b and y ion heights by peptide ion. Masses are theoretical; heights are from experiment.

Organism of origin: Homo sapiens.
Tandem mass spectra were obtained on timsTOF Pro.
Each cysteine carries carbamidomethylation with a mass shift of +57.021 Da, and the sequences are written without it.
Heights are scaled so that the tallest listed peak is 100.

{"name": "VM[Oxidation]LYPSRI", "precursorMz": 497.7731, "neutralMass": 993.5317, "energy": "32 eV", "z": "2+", "data": [[247.11, 63, "b2"], [360.20, 27, "b3"], [375.24, 41, "y3"], [472.29, 59, "y4"], [523.26, 36, "b4"], [635.35, 76, "y5"], [748.44, 100, "y6"]]}

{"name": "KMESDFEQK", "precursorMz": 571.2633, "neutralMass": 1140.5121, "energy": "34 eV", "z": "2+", "data": [[389.19, 6, "b3"], [476.22, 51, "b4"], [551.28, 38, "y4"], [591.24, 58, "b5"], [666.31, 27, "y5"], [738.31, 36, "b6"], [753.34, 63, "y6"], [867.36, 37, "b7"], [882.38, 100, "y7"], [995.41, 33, "b8"], [1013.42, 30, "y8"]]}

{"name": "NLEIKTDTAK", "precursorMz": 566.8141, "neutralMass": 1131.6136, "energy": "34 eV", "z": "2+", "data": [[218.15, 80, "y2"], [319.20, 26, "y3"], [357.18, 60, "b3"], [434.22, 35, "y4"], [535.27, 68, "y5"], [598.36, 28, "b5"], [663.37, 35, "y6"], [776.45, 100, "y7"], [814.43, 44, "b7"], [905.49, 16, "y8"], [1018.58, 19, "y9"]]}

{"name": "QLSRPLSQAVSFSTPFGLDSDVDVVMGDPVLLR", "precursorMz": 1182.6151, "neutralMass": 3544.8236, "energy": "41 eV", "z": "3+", "data": [[597.41, 80, "y5"], [751.90, 61, "b14++"], [769.46, 81, "y7"], [782.45, 48, "b7"], [900.46, 80, "y17++"], [900.50, 30, "y8"], [999.57, 81, "y9"], [1016.53, 70, "b19++"], [1022.52, 100, "y19++"], [1098.63, 58, "y10"]]}

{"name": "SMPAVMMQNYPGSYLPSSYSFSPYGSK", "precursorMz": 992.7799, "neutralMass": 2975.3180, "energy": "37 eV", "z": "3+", "data": [[387.17, 57, "b4"], [486.24, 100, "b5"], [551.28, 67, "y5"], [617.28, 52, "b6"], [638.31, 36, "y6"], [653.80, 68, "y12++"], [710.34, 78, "y13++"], [748.32, 56, "b7"], [872.41, 71, "y8"], [876.38, 85, "b8"], [912.43, 66, "y17++"], [990.42, 49, "b9"], [1209.54, 29, "y11"], [1306.59, 52, "y12"], [1419.68, 33, "y13"]]}

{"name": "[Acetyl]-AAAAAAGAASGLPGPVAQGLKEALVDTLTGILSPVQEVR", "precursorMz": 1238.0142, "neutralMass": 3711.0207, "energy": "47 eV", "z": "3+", "data": [[256.13, 11, "b3"], [274.19, 9, "y2"], [327.17, 32, "b4"], [398.20, 23, "b5"], [403.23, 13, "y3"], [469.24, 36, "b6"], [526.26, 36, "b7"], [531.29, 13, "y4"], [597.30, 71, "b8"], [630.36, 12, "y5"], [668.34, 62, "b9"], [727.41, 74, "y6"], [755.37, 36, "b10"], [812.39, 17, "b11"], [813.96, 8, "y15++"], [814.44, 100, "y7"], [870.50, 8, "y16++"], [925.47, 65, "b12"], [927.53, 71, "y8"], [951.51, 13, "b22++"], [987.03, 13, "b23++"], [1022.53, 10, "b13"], [1034.59, 8, "y19++"], [1040.61, 11, "y9"], [1043.57, 12, "b24++"], [1093.10, 21, "b25++"], [1097.63, 30, "y10"], [1183.67, 5, "y22++"], [1198.68, 11, "y11"], [1201.14, 13, "b27++"], [1219.19, 10, "y23++"], [1257.68, 7, "b28++"], [1308.21, 17, "b29++"], [1311.76, 6, "y12"], [1336.72, 15, "b30++"], [1345.76, 7, "y26++"], [1393.26, 16, "b31++"], [1394.28, 18, "y27++"], [1412.81, 1, "y13"], [1449.80, 8, "b32++"], [1450.83, 12, "y28++"], [1479.34, 21, "y29++"], [1522.85, 7, "y30++"], [1527.84, 3, "y14"], [1558.37, 8, "y31++"], [1626.91, 9, "y15"]]}

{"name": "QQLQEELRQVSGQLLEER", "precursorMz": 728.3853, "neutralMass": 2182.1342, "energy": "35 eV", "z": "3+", "data": [[498.27, 53, "b4"], [546.29, 55, "y4"], [657.86, 80, "y11++"], [659.37, 54, "y5"], [714.40, 75, "y12++"], [778.92, 71, "y13++"], [843.44, 59, "y14++"], [844.45, 100, "y7"], [907.47, 48, "y15++"], [931.48, 33, "y8"], [964.02, 35, "y16++"], [1030.55, 19, "y9"]]}

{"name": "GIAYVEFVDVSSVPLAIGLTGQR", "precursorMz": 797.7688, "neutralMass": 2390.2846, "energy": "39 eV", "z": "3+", "data": [[242.15, 10, "b3"], [303.18, 15, "y2"], [316.18, 10, "y6++"], [360.20, 14, "y3"], [405.21, 29, "b4"], [461.25, 26, "y4"], [464.78, 16, "y9++"], [504.28, 13, "b5"], [513.31, 63, "y10++"], [562.84, 19, "y11++"], [574.33, 14, "y5"], [631.35, 100, "y6"], [633.32, 8, "b6"], [744.44, 39, "y7"], [780.39, 20, "b7"], [815.47, 53, "y8"], [879.46, 22, "b8"], [928.56, 20, "y9"], [944.51, 7, "y18++"], [994.49, 13, "b9"], [1025.61, 94, "y10"], [1093.56, 18, "b10"], [1124.68, 7, "y11"], [1180.59, 10, "b11"], [1211.71, 6, "y12"], [1298.74, 7, "y13"], [1366.69, 6, "b13"]]}

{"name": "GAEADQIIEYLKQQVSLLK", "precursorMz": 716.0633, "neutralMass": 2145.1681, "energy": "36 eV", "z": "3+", "data": [[258.11, 43, "b3"], [260.20, 20, "y2"], [329.15, 32, "b4"], [373.28, 35, "y3"], [444.17, 46, "b5"], [460.31, 44, "y4"], [528.84, 59, "y9++"], [572.23, 48, "b6"], [610.37, 37, "y10++"], [674.90, 43, "y11++"], [685.32, 30, "b7"], [687.44, 30, "y6"], [731.44, 39, "y12++"], [787.98, 54, "y13++"], [815.50, 46, "y7"], [852.01, 38, "y14++"], [909.52, 100, "y15++"], [943.59, 33, "y8"], [945.04, 62, "y16++"], [1009.56, 61, "y17++"], [1056.68, 23, "y9"], [1203.59, 4, "b11"], [1219.74, 18, "y10"], [1348.78, 10, "y11"]]}

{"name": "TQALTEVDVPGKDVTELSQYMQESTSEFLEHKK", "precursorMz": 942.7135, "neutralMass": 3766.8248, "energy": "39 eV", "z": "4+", "data": [[230.11, 85, "b2"], [301.15, 100, "b3"], [414.23, 70, "b4"], [515.28, 52, "b5"], [858.42, 45, "b8"], [942.94, 54, "y15++"]]}

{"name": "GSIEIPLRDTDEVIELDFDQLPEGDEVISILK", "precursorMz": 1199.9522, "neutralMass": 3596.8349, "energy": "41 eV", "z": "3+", "data": [[373.28, 36, "y3"], [460.31, 55, "y4"], [500.27, 35, "b5"], [573.40, 32, "y5"], [600.33, 57, "y11++"], [656.87, 57, "y12++"], [672.47, 35, "y6"], [801.51, 21, "y7"], [834.43, 45, "b15++"], [890.97, 25, "b16++"], [948.48, 75, "b17++"], [973.56, 52, "y9"], [1022.02, 21, "b18++"], [1079.53, 100, "b19++"], [1087.07, 38, "y19++"], [1143.56, 17, "b20++"], [1199.65, 85, "y11"], [1200.10, 18, "b21++"], [1201.12, 93, "y21++"], [1312.74, 22, "y12"], [1326.65, 71, "b12"], [1399.17, 48, "b25++"], [1555.82, 49, "y14"]]}

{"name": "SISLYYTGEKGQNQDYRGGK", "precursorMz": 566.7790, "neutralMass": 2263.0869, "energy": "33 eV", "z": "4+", "data": [[580.32, 84, "y5"], [695.35, 90, "y6"], [718.85, 75, "y13++"], [769.37, 72, "y14++"], [823.41, 24, "y7"], [842.89, 100, "b15++"], [850.90, 90, "y15++"], [932.43, 66, "y16++"], [1065.51, 29, "y9"], [1122.53, 65, "y10"]]}

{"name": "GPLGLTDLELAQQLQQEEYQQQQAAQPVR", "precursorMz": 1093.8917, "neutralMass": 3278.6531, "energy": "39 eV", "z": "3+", "data": [[371.24, 77, "y3"], [499.30, 97, "y4"], [513.28, 94, "y9++"], [539.32, 46, "b6"], [570.34, 47, "y5"], [641.37, 61, "y6"], [723.36, 8, "y12++"], [769.43, 54, "y7"], [787.88, 73, "y13++"], [896.47, 80, "b9"], [897.49, 100, "y8"], [915.94, 94, "y15++"], [1009.56, 32, "b10"], [1025.55, 57, "y9"], [1080.59, 69, "b11"], [1192.60, 69, "y20++"], [1208.65, 46, "b12"], [1702.81, 29, "y14"]]}